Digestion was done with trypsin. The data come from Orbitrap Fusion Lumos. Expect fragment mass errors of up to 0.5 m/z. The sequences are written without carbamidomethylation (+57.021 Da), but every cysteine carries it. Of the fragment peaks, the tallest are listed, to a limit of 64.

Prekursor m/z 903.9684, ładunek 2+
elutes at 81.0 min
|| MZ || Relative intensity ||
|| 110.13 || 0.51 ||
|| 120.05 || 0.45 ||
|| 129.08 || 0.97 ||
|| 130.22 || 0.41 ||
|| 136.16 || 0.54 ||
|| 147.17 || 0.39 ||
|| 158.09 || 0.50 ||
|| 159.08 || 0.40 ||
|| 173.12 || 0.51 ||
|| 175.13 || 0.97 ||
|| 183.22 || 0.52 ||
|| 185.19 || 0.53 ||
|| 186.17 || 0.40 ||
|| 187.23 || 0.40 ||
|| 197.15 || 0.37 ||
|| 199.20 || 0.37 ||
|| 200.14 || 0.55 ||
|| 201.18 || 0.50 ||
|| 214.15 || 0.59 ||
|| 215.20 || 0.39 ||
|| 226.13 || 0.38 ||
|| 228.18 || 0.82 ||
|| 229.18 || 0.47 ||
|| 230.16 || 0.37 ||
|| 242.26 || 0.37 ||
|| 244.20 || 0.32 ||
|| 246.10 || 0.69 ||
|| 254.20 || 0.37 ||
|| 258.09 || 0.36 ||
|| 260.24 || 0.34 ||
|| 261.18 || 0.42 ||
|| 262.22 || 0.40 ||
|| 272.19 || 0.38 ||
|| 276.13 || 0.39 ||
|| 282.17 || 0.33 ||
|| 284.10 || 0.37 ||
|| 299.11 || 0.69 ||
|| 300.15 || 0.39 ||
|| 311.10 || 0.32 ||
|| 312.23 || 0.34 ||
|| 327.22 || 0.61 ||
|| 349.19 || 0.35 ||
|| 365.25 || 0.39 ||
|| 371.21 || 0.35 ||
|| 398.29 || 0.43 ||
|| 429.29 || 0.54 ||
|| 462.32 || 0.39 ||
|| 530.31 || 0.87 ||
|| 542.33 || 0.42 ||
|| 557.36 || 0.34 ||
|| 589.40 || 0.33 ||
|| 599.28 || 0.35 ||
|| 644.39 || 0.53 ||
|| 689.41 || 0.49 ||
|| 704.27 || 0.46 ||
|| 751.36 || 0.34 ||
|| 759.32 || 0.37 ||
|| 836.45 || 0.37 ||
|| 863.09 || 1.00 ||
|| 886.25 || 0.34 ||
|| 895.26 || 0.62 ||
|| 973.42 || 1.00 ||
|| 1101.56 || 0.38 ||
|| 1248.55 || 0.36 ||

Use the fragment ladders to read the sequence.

The uncharged mass of the precursor at m/z 903.9684 (2+) is 1805.922 Da.

The y-ion series, read from the C-terminus, with a start of 19.018 (water plus a proton):
y1 175.13: +156.11 = R
y3 349.19: +174.06 = maybe S + S
y4 462.32: +113.13 = L/I
y6 689.41: +227.09 = possibly A + R, or K/Q + V, or L/I + N (order not shown)
y7 836.45: +147.04 = F
y8 973.42: +136.97 = H
y9 1101.56: +128.14 = K/Q
y10 1248.55: +146.99 = F
Spacing between the final y ion and MH+: 558.38 = an unassigned stretch

For the b series, read from the N-terminus and start from a proton (1.007):
b2 242.26: +241.25 = possibly K/Q + L/I (order not shown)
b3 299.11: +56.85 = G

From b 299.11, y 1248.55 and the neutral mass: 260.28 = possibly E + M, or F + L/I, or L/I + M(+15.99), or P + Y (order not shown)

The steps fix (241.25 Da)G(260.28 Da)F(K/Q)HF(227.09 Da)L(174.06 Da)R, where a mass stands for residues that they leave open. Leu and Ile weigh the same, so both are written L.

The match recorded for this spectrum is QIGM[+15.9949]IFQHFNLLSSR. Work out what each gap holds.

QI accounts for the 241.25 gap (calc. 241.143).
M[+15.9949]I accounts for the 260.28 gap (calc. 260.119).
NL accounts for the 227.09 gap (calc. 227.127).
SS accounts for the 174.06 gap (calc. 174.064).
The whole peptide comes to 1805.925 Da, against 1805.922 measured.

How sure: 99%
Annotated peaks: 110.13 imm H, 120.05 imm F, 175.13 y1, 214.15 a2, 242.26 b2, 282.17 b3-NH3, 299.11 b3, 349.19 y3, 462.32 y4, 689.41 y6, 836.45 y7, 895.26 p-H2O^2, 973.42 y8, 1101.56 y9, 1248.55 y10